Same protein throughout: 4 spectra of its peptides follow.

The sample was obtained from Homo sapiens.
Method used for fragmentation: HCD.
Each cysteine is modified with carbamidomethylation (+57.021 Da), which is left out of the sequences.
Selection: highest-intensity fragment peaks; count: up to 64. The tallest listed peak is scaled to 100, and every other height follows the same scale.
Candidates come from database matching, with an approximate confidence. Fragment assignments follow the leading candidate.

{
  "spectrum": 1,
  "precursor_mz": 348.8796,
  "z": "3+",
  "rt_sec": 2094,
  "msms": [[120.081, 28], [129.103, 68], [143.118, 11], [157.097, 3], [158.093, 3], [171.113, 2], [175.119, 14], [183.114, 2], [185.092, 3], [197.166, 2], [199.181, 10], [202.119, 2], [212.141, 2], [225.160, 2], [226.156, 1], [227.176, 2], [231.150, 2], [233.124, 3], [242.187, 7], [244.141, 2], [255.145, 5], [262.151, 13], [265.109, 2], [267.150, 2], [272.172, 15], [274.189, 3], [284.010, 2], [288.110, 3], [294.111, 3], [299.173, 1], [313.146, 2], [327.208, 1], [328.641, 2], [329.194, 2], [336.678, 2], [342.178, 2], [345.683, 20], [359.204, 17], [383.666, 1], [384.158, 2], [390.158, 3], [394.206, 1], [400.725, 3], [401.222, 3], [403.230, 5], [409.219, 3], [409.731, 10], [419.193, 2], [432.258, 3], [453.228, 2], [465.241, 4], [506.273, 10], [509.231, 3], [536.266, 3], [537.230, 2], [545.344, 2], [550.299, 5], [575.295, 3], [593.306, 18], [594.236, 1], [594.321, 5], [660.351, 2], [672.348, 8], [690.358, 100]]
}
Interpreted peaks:
- imm F, 120.081
- internal PS-CO, 157.097
- y1-NH3, 158.093
- y1, 175.119
- internal PS, 185.092
- a2, 199.181
- internal KP, 226.156
- b2, 227.176
- internal LK, 242.187
- y2-NH3, 255.145
- y2, 272.172
- y6-H2O(2+), 336.678
- y3-NH3, 342.178
- y6(2+), 345.683
- y3, 359.204
- y7-H2O(2+), 400.725
- y7(2+), 409.731
- internal PSFS, 419.193
- y4, 506.273
- y5-H2O, 575.295
- y5, 593.306
- y6-H2O, 672.348
- y6, 690.358
Likeliest peptide: LLKPSFSPR
Certainty: firm, 99%

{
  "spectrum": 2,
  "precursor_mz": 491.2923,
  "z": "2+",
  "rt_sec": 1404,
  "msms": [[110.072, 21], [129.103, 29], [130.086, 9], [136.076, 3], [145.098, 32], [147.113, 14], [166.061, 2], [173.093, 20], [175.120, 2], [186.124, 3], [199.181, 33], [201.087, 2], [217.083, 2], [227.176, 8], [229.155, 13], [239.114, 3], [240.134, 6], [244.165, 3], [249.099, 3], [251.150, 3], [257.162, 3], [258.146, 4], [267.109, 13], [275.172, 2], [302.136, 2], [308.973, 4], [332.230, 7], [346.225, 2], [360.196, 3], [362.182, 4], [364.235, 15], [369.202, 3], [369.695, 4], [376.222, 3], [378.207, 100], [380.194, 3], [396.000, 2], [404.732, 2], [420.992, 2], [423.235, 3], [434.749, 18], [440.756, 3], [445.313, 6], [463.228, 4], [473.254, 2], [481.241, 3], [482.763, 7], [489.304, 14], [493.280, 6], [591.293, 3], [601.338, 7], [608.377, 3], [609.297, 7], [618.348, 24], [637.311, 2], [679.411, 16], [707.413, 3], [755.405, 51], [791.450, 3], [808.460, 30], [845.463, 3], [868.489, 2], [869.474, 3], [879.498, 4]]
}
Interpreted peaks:
- imm H, 110.072
- y1-H2O, 129.103
- y1-NH3, 130.086
- y1, 147.113
- a2, 199.181
- b2, 227.176
- internal HE-CO, 239.114
- internal HE-H2O, 249.099
- internal IH, 251.150
- y2-H2O, 257.162
- y2-NH3, 258.146
- internal HE, 267.109
- y2, 275.172
- b3-H2O, 346.225
- internal IHE-H2O, 362.182
- b3, 364.235
- y6-H2O(2+), 369.202
- y6-NH3(2+), 369.695
- y3, 376.222
- y6(2+), 378.207
- internal IHE, 380.194
- y7(2+), 434.749
- internal HELT, 481.241
- y4, 489.304
- b4, 493.280
- y5, 618.348
- a6, 679.411
- b6, 707.413
- y6, 755.405
- y7, 868.489
Likeliest peptide: IIHELTQK
Certainty: firm, 99%

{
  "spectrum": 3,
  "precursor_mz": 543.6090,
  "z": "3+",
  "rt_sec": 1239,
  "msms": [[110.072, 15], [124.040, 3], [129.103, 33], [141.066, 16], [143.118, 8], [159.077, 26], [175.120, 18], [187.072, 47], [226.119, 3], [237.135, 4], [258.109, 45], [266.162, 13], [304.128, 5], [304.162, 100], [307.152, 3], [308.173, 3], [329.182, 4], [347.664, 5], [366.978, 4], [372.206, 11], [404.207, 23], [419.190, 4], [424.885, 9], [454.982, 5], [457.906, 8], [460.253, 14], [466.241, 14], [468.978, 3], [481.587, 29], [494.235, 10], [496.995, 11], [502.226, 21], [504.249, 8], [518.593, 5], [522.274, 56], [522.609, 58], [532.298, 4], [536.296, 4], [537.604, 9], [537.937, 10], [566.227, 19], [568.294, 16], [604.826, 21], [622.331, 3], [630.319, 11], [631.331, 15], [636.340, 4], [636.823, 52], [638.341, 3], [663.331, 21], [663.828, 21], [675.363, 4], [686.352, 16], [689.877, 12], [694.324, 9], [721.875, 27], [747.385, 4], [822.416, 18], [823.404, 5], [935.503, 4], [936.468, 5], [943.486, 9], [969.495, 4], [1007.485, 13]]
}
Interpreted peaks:
- imm H, 110.072
- a2, 159.077
- y1, 175.120
- b2, 187.072
- internal VH, 237.135
- b3, 258.109
- internal HK, 266.162
- y2, 304.162
- internal AVH, 308.173
- internal KAE, 329.182
- y5(2+), 347.664
- y6-CH4SO(2+), 372.206
- y6(2+), 404.207
- y3, 419.190
- y11(3+), 457.906
- a5, 466.241
- y12(3+), 481.587
- b5, 494.235
- y4-CH4SO, 502.226
- y8(2+), 504.249
- precursor-CH4SO(3+), 522.274
- precursor-CH4SO(3+) 13C, 522.609
- b10(2+), 532.298
- y9-CH4SO(2+), 536.296
- precursor-H2O(3+), 537.604
- precursor-NH3(3+), 537.937
- y4, 566.227
- y9(2+), 568.294
- y10-CH4SO(2+), 604.826
- b6, 622.331
- y5-CH4SO, 630.319
- y10(2+), 636.823
- b12(2+), 663.331
- b12(2+) 13C, 663.828
- b7-H2O, 675.363
- y11(2+), 686.352
- y12-CH4SO(2+), 689.877
- y5, 694.324
- y12(2+), 721.875
- b8, 822.416
- b9, 935.503
- y8-CH4SO, 943.486
- y8, 1007.485
Likeliest peptide: GEAVHKAELKM(ox)DER
Certainty: firm, 99%

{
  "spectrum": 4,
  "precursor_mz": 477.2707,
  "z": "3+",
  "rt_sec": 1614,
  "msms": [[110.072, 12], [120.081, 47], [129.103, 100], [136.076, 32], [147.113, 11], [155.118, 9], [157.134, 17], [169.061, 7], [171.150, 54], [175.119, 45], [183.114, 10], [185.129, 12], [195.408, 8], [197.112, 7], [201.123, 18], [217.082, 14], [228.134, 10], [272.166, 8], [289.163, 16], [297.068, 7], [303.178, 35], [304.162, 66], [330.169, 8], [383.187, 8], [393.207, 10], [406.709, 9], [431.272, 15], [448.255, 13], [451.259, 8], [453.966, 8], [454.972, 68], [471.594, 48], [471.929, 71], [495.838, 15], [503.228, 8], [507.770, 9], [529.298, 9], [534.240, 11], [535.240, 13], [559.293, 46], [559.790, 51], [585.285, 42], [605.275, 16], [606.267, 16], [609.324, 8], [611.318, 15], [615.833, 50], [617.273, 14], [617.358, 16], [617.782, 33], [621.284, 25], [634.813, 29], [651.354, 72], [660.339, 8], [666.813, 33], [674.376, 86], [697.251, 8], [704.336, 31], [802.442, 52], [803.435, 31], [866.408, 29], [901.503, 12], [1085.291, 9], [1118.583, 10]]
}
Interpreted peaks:
- y1, 175.119
- b2-NH3, 183.114
- y2, 303.178
- internal LSE, 330.169
- y6-NH3(2+), 393.207
- y3, 431.272
- y7(2+), 451.259
- precursor-NH3(3+), 471.594
- precursor-NH3(3+) 13C, 471.929
- b5, 529.298
- y9(2+), 559.293
- y9(2+) 13C, 559.790
- y10(2+), 615.833
- y4, 617.358
- y11(2+), 651.354
- y5, 674.376
- y6, 802.442
- y7, 901.503
Likeliest peptide: KALSEVQGWKQR
Certainty: firm, 99%

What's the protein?
Serpin A12 (SERPINA12, Q8IW75).

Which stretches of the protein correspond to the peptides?
LLKPSFSPR (20-28), KALSEVQGWKQR (31-42), IIHELTQK (119-126), GEAVHKAELKMDER (350-363).

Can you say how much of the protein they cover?
Residue count: 43 covered of 414 total (10%).